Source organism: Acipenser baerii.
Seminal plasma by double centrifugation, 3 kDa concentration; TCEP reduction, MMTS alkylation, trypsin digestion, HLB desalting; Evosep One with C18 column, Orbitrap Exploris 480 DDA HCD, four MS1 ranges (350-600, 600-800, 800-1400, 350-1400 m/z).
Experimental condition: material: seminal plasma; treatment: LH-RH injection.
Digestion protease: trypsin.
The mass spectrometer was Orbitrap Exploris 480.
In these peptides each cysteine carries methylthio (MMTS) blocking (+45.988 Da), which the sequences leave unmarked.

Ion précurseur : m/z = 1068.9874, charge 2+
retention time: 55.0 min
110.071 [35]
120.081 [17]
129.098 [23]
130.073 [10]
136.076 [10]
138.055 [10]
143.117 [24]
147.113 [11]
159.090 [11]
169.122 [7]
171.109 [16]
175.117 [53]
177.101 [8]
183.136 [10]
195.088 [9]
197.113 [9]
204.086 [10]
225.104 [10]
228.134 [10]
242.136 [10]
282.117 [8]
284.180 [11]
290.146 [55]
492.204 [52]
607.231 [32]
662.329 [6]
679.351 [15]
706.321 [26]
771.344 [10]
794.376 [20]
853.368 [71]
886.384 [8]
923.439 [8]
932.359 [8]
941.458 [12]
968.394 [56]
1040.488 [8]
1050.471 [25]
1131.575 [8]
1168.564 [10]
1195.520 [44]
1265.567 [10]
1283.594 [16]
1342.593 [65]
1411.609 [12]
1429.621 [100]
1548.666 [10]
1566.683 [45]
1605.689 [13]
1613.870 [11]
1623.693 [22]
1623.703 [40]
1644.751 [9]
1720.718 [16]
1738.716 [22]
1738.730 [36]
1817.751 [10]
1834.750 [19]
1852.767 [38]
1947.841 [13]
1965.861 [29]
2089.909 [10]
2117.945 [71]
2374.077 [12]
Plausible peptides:
1. GILNN[Deamidated]GHSFQVDFVDSDDR picked at isotope +1 0.85
Mods: deamidation on N5
Calculated monoisotopic mass: 2134.9556 Da
Matched intensity: 69%
Backbone bonds with an ion: 14 of 18
Peak annotations:
110.071 [35] "Imm-H"
120.081 [17] "Imm-F"
129.098 [23] "unassigned"
130.073 [10] "unassigned"
136.076 [10] "unassigned"
138.055 [10] "unassigned"
143.117 [24] "a2"
147.113 [11] "unassigned"
159.090 [11] "unassigned"
169.122 [7] "unassigned"
171.109 [16] "unassigned"
175.117 [53] "y1"
177.101 [8] "unassigned"
183.136 [10] "unassigned"
195.088 [9] "internal-GH"
197.113 [9] "unassigned"
204.086 [10] "unassigned"
225.104 [10] "unassigned"
228.134 [10] "internal-LN"
242.136 [10] "unassigned"
282.117 [8] "internal-GHS"
284.180 [11] "unassigned"
290.146 [55] "y2"
492.204 [52] "y4"
607.231 [32] "y5"
662.329 [6] "unassigned"
679.351 [15] "unassigned"
706.321 [26] "unassigned"
771.344 [10] "unassigned"
794.376 [20] "b8"
853.368 [71] "y7"
886.384 [8] "unassigned"
923.439 [8] "b9-H2O"
932.359 [8] "unassigned"
941.458 [12] "b9"
968.394 [56] "y8"
1040.488 [8] "unassigned"
1050.471 [25] "unassigned"
1131.575 [8] "unassigned"
1168.564 [10] "b11"
1195.520 [44] "y10"
1265.567 [10] "unassigned"
1283.594 [16] "b12"
1342.593 [65] "y11"
1411.609 [12] "y12-H2O"
1429.621 [100] "y12"
1548.666 [10] "y13-H2O"
1566.683 [45] "y13"
1605.689 [13] "y14-H2O"
1613.870 [11] "unassigned"
1623.693 [22] "unassigned"
1623.703 [40] "y14"
1644.751 [9] "b15"
1720.718 [16] "y15-H2O"
1738.716 [22] "unassigned"
1738.730 [36] "y15"
1817.751 [10] "unassigned"
1834.750 [19] "y16-H2O"
1852.767 [38] "y16"
1947.841 [13] "y17-H2O"
1965.861 [29] "y17"
2089.909 [10] "unassigned"
2117.945 [71] "unassigned"
2374.077 [12] "unassigned"